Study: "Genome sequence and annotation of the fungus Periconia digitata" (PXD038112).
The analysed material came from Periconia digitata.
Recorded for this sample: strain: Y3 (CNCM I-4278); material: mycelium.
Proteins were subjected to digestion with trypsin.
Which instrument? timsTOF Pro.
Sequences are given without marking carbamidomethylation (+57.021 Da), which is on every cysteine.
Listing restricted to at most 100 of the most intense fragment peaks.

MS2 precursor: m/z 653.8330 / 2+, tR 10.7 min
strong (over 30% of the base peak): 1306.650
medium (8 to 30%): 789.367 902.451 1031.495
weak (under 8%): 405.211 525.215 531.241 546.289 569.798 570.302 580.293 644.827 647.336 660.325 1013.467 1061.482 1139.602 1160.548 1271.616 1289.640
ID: FKELENGQDVK - near certain
Calculated mass: 1305.6565 Da | Explained intensity: 92% | Bonds covered: 8 of 10 | From protein: Cytochrome b-c1 complex subunit 2, mitochondrial (PDIGIT_LOCUS4020, A0A9W4U9T1) | Species: Periconia digitata | Precursor neutral mass: 1305.651 Da | Order taken from the database: G7-D9
Peak annotations:
  405.21 b3
  531.24 b9^2
  546.29 y5
  580.29 y10^2
  644.83 parent-H2O^2
  647.34 b5
  660.33 y6
  789.37 y7
  902.45 y8
  1031.50 y9
  1061.48 b9
  1160.55 b10
  1306.65 parent